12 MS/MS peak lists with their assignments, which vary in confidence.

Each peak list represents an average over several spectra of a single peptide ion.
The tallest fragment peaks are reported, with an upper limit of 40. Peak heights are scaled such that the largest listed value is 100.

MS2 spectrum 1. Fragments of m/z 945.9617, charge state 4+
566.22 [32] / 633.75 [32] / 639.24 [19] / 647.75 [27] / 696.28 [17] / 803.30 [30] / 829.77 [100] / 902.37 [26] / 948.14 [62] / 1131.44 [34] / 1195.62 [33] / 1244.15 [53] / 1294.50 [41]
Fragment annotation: {"566.22": "b10 2+", "639.24": "b11-NH3 2+", "647.75": "b11 2+", "696.28": "b12 2+", "803.30": "b7", "829.77": "y22 3+", "902.37": "b8", "1131.44": "b10", "1195.62": "y21 2+", "1244.15": "y22 2+", "1294.50": "b11"}
Peptide matches:
* EHMGFSNVNDYPPMDTLELSSDHLIENKPLPLK (low)

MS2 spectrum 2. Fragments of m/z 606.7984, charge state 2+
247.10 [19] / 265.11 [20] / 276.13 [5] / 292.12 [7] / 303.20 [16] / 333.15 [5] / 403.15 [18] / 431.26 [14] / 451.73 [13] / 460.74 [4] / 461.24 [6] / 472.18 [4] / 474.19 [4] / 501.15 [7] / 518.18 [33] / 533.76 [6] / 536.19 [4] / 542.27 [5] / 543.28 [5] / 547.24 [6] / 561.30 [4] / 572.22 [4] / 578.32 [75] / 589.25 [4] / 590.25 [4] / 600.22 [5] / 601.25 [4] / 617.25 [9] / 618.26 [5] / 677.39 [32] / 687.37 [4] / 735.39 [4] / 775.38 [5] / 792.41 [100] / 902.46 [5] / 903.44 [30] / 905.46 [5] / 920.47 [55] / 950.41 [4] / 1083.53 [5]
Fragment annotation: {"265.11": "a2", "276.13": "FQ internal", "292.12": "YQ internal", "303.20": "y3", "333.15": "FQG internal", "403.15": "b3-H2O", "431.26": "y4", "451.73": "y8-H2O 2+", "460.74": "y8 2+", "518.18": "b4-H2O", "533.76": "y9-NH3 2+", "536.19": "b4", "542.27": "y9 2+", "578.32": "y5", "617.25": "b5-H2O", "618.26": "b5-H2O isotope", "677.39": "y6", "775.38": "y7-NH3", "792.41": "y7", "902.46": "y8-H2O", "903.44": "y8-NH3", "920.47": "y8", "1083.53": "y9"}
Peptide matches:
* EYQDVFQGVK (high)

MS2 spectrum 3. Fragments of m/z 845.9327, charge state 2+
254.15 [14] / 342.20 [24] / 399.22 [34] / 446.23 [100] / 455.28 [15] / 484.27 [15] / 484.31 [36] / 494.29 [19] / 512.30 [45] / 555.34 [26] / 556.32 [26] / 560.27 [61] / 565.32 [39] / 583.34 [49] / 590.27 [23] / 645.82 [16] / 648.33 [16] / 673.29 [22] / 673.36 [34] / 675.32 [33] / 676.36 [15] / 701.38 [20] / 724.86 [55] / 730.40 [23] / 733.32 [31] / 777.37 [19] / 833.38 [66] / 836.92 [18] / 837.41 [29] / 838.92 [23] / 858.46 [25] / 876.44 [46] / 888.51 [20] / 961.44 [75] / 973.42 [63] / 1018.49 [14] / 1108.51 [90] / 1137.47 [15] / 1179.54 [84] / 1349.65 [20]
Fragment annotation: {"342.20": "b3", "399.22": "b4", "446.23": "y4", "484.31": "a5", "494.29": "b5-H2O", "512.30": "b5", "555.34": "a6", "560.27": "y5", "565.32": "b6-H2O", "583.34": "b6", "590.27": "y10 2+", "673.36": "y6", "675.32": "y12 2+", "724.86": "y13 2+", "730.40": "b7", "833.38": "y7", "836.92": "precursor-H2O 2+", "837.41": "precursor-NH3 2+", "858.46": "b8", "961.44": "y8", "1018.49": "b9", "1108.51": "y9", "1179.54": "y10", "1349.65": "y12"}
Peptide matches:
* ELVGLAFQC(cam)LNPSSR (high)

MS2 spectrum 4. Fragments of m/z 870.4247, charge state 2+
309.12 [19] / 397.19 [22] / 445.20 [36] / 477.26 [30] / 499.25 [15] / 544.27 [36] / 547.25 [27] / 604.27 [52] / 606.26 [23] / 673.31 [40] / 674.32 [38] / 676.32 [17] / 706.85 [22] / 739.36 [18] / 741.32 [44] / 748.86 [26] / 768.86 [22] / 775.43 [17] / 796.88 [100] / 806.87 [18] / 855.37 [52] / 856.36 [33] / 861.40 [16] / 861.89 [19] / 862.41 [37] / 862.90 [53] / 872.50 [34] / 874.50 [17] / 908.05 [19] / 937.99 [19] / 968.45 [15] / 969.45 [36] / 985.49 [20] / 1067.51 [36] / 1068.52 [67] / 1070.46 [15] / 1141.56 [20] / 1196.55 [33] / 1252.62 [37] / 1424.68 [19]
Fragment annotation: {"445.20": "b4", "544.27": "b5", "547.25": "y5", "604.27": "y6", "673.31": "b6", "739.36": "y14-H2O 2+", "741.32": "y7", "768.86": "b14 2+", "796.88": "y15 2+", "855.37": "y8", "856.36": "y8 isotope", "861.40": "precursor-H2O 2+", "861.89": "precursor-NH3 2+", "862.41": "precursor-NH3 2+ isotope", "862.90": "precursor-NH3 2+ 2nd isotope", "968.45": "y9", "1067.51": "y10", "1196.55": "y11", "1424.68": "y13"}
Peptide matches:
* FPAEVEVLNHGPMDGK (high)

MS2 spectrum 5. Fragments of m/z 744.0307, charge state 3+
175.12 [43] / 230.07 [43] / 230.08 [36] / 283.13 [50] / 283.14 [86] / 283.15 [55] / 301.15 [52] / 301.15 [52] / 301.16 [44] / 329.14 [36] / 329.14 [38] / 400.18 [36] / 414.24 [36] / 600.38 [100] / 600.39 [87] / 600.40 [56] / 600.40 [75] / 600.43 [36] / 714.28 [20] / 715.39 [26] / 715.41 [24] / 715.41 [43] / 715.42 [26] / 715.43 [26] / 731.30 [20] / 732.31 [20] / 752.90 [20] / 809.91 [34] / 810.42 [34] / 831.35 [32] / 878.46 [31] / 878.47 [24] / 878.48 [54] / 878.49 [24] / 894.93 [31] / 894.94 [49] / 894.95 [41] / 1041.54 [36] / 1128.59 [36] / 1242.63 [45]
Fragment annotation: {"175.12": "y1", "230.08": "b3", "301.15": "a4", "329.14": "b4", "400.18": "GLDN internal", "600.39": "y5", "715.41": "y6", "809.91": "y13 2+", "810.42": "y13 2+ isotope", "878.47": "y7", "894.93": "y15 2+", "1041.54": "y8", "1128.59": "y9", "1242.63": "y10"}
Peptide matches:
* GDGVLGLDNFNSYYDPSLKR (high)

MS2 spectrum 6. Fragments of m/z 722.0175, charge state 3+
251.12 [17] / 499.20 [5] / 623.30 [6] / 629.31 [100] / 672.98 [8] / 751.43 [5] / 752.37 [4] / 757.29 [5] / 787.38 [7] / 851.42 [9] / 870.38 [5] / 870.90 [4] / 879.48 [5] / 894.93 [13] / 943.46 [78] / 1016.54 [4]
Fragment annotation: {"251.12": "a2", "499.20": "PSQAD internal", "629.31": "y16 3+", "672.98": "y17 3+", "751.43": "y6", "787.38": "y13 2+", "851.42": "y14 2+", "879.48": "y7", "894.93": "y15 2+", "943.46": "y16 2+", "1016.54": "y8"}
Peptide matches:
* FMPSQADEEIHQLSYLQK (fairly high)

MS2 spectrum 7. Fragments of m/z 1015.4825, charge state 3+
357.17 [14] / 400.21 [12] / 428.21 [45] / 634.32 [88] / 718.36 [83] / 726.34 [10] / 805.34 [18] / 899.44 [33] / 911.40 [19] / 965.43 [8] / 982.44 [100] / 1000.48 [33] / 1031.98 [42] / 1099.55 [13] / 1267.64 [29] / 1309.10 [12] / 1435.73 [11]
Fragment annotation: {"357.17": "b4", "400.21": "a5", "428.21": "b5", "634.32": "y13 2+", "718.36": "y15 2+", "899.44": "y9", "911.40": "b10", "982.44": "b11", "1000.48": "y10", "1031.98": "y22 2+", "1099.55": "y11", "1267.64": "y13", "1309.10": "y28 2+", "1435.73": "y15"}
Peptide matches:
* GDLAAPAEDAAPAGSEDAPAPAVTPDETAAPAK (fairly high)

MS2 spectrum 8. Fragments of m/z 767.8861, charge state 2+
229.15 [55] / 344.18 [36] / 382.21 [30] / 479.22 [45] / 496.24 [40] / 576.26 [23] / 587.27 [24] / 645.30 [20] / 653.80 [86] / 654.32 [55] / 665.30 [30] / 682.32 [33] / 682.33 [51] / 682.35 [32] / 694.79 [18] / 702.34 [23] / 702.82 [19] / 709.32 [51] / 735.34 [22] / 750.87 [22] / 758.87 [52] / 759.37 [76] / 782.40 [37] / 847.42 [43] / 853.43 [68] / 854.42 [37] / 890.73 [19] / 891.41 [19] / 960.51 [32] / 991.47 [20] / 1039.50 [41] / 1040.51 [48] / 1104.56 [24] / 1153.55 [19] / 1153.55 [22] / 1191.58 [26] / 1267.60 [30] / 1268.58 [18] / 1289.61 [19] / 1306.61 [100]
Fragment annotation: {"229.15": "y2", "344.18": "y3", "382.21": "b4", "479.22": "b5-NH3", "496.24": "b5", "587.27": "b11-H2O 2+", "645.30": "b12-NH3 2+", "653.80": "b12 2+", "665.30": "b6-NH3", "682.33": "b6", "702.34": "b13 2+", "735.34": "b7-H2O", "758.87": "precursor-H2O 2+", "759.37": "precursor-NH3 2+", "782.40": "y7", "853.43": "y8", "854.42": "b8", "991.47": "b9", "1039.50": "y9", "1040.51": "y9 isotope", "1104.56": "b10", "1153.55": "y10", "1191.58": "b11", "1267.60": "y11", "1268.58": "y11 isotope", "1289.61": "b12-NH3", "1306.61": "b12"}
Peptide matches:
* GPLNNWATHLSDPL (high)

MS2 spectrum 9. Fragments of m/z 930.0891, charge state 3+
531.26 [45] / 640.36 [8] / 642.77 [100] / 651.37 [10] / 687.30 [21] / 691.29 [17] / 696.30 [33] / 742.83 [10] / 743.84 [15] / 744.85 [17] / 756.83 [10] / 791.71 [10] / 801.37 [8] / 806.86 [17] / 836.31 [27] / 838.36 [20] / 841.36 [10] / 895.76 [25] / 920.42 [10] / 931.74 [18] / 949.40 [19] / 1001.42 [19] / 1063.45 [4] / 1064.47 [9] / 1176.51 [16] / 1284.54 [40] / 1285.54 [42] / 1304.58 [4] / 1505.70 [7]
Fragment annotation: {"531.26": "y4", "642.77": "y10 2+", "691.29": "y5", "742.83": "y12 2+", "806.86": "y13 2+", "836.31": "b7", "838.36": "y6", "920.42": "y15 2+", "949.40": "b8", "1001.42": "y7", "1063.45": "b9", "1176.51": "b10", "1284.54": "y10", "1285.54": "y10 isotope", "1304.58": "b11"}
Peptide matches:
* GFDNEC(cam)ILNIQSLPGEYFC(cam)PVC(cam)R (fairly high)

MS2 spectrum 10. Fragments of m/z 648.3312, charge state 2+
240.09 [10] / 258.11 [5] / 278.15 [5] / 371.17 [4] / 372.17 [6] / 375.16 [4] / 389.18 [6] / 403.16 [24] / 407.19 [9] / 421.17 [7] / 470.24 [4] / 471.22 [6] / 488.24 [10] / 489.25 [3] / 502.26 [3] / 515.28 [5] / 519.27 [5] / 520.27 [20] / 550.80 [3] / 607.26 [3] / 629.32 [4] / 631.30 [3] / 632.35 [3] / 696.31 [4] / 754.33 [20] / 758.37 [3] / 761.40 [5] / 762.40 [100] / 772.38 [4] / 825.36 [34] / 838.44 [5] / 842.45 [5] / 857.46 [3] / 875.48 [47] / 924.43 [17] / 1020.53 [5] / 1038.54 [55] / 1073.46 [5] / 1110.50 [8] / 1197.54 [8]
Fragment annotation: {"240.09": "b2-H2O", "258.11": "b2", "278.15": "y2", "372.17": "ELE internal", "389.18": "y3-H2O", "403.16": "b3-H2O", "407.19": "y3", "421.17": "b3", "502.26": "y4-H2O", "519.27": "YILE internal", "520.27": "y4", "629.32": "b5-H2O", "631.30": "y5-H2O", "758.37": "b6-H2O", "762.40": "y6", "857.46": "y7-H2O", "875.48": "y7", "1020.53": "y8-H2O", "1038.54": "y8"}
Peptide matches:
* EQYILELEMK (high)

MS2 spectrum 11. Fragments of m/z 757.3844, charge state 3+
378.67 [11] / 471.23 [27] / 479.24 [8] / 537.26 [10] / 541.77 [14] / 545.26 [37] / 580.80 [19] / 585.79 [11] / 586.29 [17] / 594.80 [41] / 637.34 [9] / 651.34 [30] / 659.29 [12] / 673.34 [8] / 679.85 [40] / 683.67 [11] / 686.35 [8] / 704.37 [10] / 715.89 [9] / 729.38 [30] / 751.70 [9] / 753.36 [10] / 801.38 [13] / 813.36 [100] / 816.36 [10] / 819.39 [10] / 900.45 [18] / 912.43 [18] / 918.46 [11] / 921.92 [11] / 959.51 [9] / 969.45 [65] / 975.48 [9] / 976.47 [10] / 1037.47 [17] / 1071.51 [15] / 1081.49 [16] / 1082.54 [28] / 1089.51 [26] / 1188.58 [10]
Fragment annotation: {"378.67": "y7 2+", "471.23": "y4", "479.24": "b10-H2O 2+", "541.77": "y11 2+", "545.26": "b11 2+", "585.79": "b12-H2O 2+", "586.29": "b12-NH3 2+", "594.80": "b12 2+", "651.34": "b13 2+", "659.29": "y6", "679.85": "b14 2+", "686.35": "b7-H2O", "704.37": "b7", "729.38": "b15 2+", "751.70": "precursor-NH3 3+", "801.38": "b8-H2O", "813.36": "y8", "819.39": "b8", "900.45": "b19 2+", "912.43": "y9", "918.46": "b9", "969.45": "y10", "975.48": "b10", "1071.51": "b11-H2O", "1082.54": "y11", "1089.51": "b11", "1188.58": "b12"}
Peptide matches:
* EPLHAGVDVGNVLGVGPGMPFAH (high)

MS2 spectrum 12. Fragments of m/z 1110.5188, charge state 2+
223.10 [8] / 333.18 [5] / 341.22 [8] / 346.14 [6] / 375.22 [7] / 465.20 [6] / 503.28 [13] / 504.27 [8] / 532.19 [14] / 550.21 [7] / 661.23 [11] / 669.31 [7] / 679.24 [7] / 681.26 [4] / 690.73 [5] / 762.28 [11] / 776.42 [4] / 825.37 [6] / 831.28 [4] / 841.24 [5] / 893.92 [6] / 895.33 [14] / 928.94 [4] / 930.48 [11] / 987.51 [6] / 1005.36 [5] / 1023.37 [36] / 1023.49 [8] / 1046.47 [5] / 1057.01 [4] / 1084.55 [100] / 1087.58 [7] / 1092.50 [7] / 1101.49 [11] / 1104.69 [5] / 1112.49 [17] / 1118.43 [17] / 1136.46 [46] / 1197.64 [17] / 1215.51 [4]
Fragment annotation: {"346.14": "b3-H2O", "375.22": "y3", "503.28": "y4", "532.19": "b5-H2O", "550.21": "b5", "661.23": "b6-H2O", "679.24": "b6", "762.28": "b7-H2O", "776.42": "y7", "895.33": "b8", "928.94": "y18 2+", "930.48": "y9", "987.51": "y10", "1005.36": "b9-H2O", "1023.37": "b9", "1084.55": "y11", "1101.49": "precursor-H2O 2+", "1118.43": "b10-H2O", "1136.46": "b10", "1197.64": "y12", "1215.51": "b11-H2O"}
Peptide matches:
* ESFADETDQLPGPGSSVQDLK (high)

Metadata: In terms of species, the sample is from Zea mays. The experiment used CID for fragmentation.